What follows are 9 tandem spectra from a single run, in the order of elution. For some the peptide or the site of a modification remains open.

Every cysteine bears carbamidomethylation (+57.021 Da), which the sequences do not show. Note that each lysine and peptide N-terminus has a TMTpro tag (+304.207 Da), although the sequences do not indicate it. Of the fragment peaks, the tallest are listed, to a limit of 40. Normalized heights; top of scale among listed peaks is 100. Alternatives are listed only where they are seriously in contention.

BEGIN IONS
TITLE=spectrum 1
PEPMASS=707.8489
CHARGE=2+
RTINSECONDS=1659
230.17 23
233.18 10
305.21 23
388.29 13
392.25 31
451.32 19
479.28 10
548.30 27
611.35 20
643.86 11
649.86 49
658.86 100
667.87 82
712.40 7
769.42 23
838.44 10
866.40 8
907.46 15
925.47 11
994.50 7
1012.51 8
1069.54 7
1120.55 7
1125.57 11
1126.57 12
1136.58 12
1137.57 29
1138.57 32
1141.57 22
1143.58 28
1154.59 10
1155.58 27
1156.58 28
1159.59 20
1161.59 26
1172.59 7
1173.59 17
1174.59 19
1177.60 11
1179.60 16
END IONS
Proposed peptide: SSS(+79.97)GTCK
Match confidence: 0.98
Runners-up: none found
Ion assignments:
  305.21 tag ion
  392.25 b1
  451.32 y1
  479.28 b2
  548.30 b3-H3PO4
  611.35 y2
  658.86 precursor-H3PO4²⁺
  712.40 y3
  769.42 y4
  838.44 y5-H3PO4
  866.40 b6-H3PO4
  925.47 y6-H3PO4

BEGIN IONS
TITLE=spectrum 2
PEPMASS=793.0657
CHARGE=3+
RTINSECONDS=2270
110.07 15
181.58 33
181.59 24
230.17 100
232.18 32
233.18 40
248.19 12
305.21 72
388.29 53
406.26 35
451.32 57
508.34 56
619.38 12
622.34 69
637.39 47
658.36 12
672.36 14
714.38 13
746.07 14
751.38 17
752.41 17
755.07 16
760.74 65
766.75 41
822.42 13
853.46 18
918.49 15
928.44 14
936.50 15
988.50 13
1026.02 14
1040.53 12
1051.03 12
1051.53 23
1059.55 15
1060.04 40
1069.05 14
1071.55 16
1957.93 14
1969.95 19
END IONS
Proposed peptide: TTDECKT(+79.97)TDEGK
Match confidence: 0.95
Runners-up: none found
Ion assignments:
  305.21 tag ion
  406.26 b1
  451.32 y1
  508.34 y2
  619.38 y3-H2O
  622.34 b3
  637.39 y3
  672.36 b6²⁺
  751.38 b4
  752.41 y4
  853.46 y5
  936.50 y6-H3PO4

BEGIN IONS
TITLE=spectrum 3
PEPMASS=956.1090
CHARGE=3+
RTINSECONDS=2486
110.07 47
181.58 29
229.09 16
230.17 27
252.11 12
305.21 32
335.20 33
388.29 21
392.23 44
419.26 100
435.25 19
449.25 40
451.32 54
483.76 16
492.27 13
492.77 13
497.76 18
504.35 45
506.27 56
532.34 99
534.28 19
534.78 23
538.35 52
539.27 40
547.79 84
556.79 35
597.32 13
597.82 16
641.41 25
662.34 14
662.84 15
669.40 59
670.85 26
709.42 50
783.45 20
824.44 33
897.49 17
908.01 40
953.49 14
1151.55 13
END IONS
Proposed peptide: NIHNNNTVEYNS(+79.97)EEDGNSK
Match confidence: 0.75
Runners-up: NIHNNNTVEY(+79.97)NSEEDGNSK, 0.15; NIHNNNT(+79.97)VEYNSEEDGNSK, 0.10
Ion assignments for the first candidate:
  110.07 imm(H)
  229.09 int NN
  252.11 int HN
  305.21 tag ion
  335.20 b3²⁺
  392.23 b4²⁺
  419.26 b1
  449.25 b5²⁺
  451.32 y1
  497.76 b6-NH3²⁺
  504.35 a2
  506.27 b6²⁺
  532.34 b2
  538.35 y2
  547.79 b7-H2O²⁺
  556.79 b7²⁺
  597.32 b8-H2O²⁺
  597.82 b8-H2O²⁺ isotope
  641.41 a3
  662.34 b9-NH3²⁺
  662.84 b9-NH3²⁺ isotope
  669.40 b3
  670.85 b9²⁺
  709.42 y4
  783.45 b4
  824.44 y5
  897.49 b5
  953.49 y6
  1151.55 y8-H3PO4

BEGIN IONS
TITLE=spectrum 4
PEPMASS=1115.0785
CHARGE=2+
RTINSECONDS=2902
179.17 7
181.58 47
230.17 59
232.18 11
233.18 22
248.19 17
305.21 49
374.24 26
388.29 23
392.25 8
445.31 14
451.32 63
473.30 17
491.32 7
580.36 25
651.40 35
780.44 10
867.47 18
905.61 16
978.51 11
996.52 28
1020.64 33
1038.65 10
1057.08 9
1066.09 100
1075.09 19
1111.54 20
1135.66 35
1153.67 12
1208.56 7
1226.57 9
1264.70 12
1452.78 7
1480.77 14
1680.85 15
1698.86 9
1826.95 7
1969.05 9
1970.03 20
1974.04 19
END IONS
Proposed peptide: S(+79.97)VKDDESEAEK
Match confidence: 0.99
Runners-up: none found
Ion assignments:
  305.21 tag ion
  451.32 y1
  473.30 b2-H3PO4
  580.36 y2
  651.40 y3
  780.44 y4
  867.47 y5
  905.61 b3-H3PO4
  978.51 y6-H2O
  996.52 y6
  1020.64 b4-H3PO4
  1066.09 precursor-H3PO4²⁺
  1111.54 y7
  1135.66 b5-H3PO4
  1208.56 y8-H2O
  1226.57 y8
  1264.70 b6-H3PO4
  1480.77 b8-H3PO4
  1680.85 b10-H3PO4

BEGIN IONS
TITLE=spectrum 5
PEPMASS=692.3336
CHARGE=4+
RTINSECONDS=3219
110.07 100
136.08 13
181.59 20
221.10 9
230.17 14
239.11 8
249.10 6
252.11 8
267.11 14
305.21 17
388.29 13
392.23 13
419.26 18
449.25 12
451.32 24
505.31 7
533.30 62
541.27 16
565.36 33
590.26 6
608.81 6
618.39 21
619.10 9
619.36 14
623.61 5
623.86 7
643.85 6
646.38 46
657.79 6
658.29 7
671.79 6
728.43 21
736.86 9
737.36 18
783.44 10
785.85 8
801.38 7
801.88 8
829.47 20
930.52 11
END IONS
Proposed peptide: NNIHNS(+79.97)DYLDEHTTYNK
Match confidence: 0.99
Runners-up: none found
Ion assignments:
  110.07 imm(H)
  136.08 imm(Y)
  221.10 int HT-H2O
  239.11 int HT
  249.10 int EH-H2O
  252.11 int HN
  267.11 int EH
  305.21 tag ion
  392.23 b4²⁺
  419.26 b1
  449.25 b5²⁺
  451.32 y1
  505.31 a2
  533.30 b2
  541.27 b7-H3PO4²⁺
  565.36 y2
  590.26 b7²⁺
  618.39 a3
  646.38 b3
  671.79 b8²⁺
  728.43 y3
  736.86 b10-H3PO4²⁺
  783.44 b4
  785.85 b10²⁺
  801.38 b11-H3PO4²⁺
  801.88 b11-H3PO4²⁺ isotope
  829.47 y4
  930.52 y5

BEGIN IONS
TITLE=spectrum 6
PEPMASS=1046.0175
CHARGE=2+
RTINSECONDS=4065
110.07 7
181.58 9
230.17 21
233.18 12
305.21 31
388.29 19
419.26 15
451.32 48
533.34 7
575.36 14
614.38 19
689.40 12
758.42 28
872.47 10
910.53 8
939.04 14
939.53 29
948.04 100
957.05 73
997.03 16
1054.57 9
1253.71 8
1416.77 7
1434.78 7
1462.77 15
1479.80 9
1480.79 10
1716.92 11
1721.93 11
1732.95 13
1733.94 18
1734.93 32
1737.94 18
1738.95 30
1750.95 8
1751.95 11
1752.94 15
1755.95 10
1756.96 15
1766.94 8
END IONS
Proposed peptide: NRNS(+79.97)NIS(+79.97)NLYK
Match confidence: 0.99
Runners-up: none found
Ion assignments:
  305.21 tag ion
  419.26 b1
  451.32 y1
  575.36 b2
  614.38 y2
  689.40 b3
  758.42 b4-H3PO4
  872.47 b5-H3PO4
  910.53 y5-H3PO4
  997.03 precursor-H3PO4²⁺

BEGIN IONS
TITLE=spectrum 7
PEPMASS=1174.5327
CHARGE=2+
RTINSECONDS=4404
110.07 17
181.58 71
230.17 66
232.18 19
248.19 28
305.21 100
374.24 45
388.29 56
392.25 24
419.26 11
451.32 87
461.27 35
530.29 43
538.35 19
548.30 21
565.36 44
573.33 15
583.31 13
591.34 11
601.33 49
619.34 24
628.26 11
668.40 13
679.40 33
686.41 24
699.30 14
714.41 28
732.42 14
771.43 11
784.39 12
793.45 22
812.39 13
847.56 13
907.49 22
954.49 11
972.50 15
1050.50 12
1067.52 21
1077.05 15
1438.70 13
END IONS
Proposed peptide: SS(+79.97)SAIGS(+79.97)NLCNNNNK
Match confidence: 0.40
Runners-up: SS(+79.97)S(+79.97)AIGSNLCNNNNK, 0.25; S(+79.97)SSAIGS(+79.97)NLCNNNNK, 0.15; S(+79.97)SS(+79.97)AIGSNLCNNNNK, 0.10
Ion assignments for the first candidate:
  305.21 tag ion
  392.25 b1
  451.32 y1
  461.27 b2-H3PO4
  548.30 b3-H3PO4
  565.36 y2
  619.34 b4-H3PO4
  628.26 b3-H2O
  679.40 y3
  699.30 b4-H2O
  732.42 b5-H3PO4
  793.45 y4
  812.39 b5-H2O
  907.49 y5
  1050.50 y6-NH3
  1067.52 y6

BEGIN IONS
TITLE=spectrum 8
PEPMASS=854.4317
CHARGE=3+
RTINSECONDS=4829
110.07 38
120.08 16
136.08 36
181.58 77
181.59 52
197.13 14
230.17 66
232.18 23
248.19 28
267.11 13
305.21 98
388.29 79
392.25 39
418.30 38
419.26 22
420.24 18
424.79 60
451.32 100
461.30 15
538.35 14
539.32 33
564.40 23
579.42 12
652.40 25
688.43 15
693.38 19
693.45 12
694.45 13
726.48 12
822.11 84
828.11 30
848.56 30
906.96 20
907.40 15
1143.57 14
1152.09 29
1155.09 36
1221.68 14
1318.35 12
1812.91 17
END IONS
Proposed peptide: SFIT(+79.97)NETYEEDQRIK
Match confidence: 0.85
Runners-up: SFITNET(+79.97)YEEDQRIK, 0.05; SFITNETY(+79.97)EEDQRIK, 0.05
Ion assignments for the first candidate:
  120.08 imm(F)
  136.08 imm(Y)
  305.21 tag ion
  392.25 b1
  424.79 y4²⁺
  451.32 y1
  539.32 b2
  564.40 y2
  652.40 b3
  848.56 y4
  1221.68 y7

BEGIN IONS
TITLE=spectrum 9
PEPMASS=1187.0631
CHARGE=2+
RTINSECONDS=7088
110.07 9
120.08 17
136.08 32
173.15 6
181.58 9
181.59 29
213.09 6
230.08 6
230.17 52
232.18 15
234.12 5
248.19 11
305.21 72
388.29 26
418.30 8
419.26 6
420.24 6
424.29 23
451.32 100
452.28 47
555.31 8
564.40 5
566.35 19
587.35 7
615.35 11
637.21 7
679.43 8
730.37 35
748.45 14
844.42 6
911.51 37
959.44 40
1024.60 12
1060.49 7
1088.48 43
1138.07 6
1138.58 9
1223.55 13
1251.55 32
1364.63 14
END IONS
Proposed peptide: FYDNDEYIYS(+79.97)LDK
Match confidence: 0.99
Runners-up: none found
Ion assignments:
  120.08 imm(F)
  136.08 imm(Y)
  230.08 int DN
  305.21 tag ion
  424.29 a1
  451.32 y1
  452.28 b1
  566.35 y2
  587.35 a2
  615.35 b2
  679.43 y3
  730.37 b3
  748.45 y4-H3PO4
  844.42 b4
  911.51 y5-H3PO4
  959.44 b5
  1024.60 y6-H3PO4
  1060.49 a6
  1088.48 b6
  1138.07 precursor-H3PO4²⁺
  1138.58 precursor-H3PO4²⁺ isotope
  1223.55 a7
  1251.55 b7
  1364.63 b8

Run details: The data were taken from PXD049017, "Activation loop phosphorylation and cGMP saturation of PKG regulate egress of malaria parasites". In terms of species, the sample is from Plasmodium falciparum 3D7. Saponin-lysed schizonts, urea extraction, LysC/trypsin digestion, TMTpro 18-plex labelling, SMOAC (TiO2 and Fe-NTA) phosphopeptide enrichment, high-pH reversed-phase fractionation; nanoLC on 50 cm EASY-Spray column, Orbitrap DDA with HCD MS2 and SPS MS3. Protease: trypsin. MS instrument: Orbitrap Eclipse | fragmentation: HCD.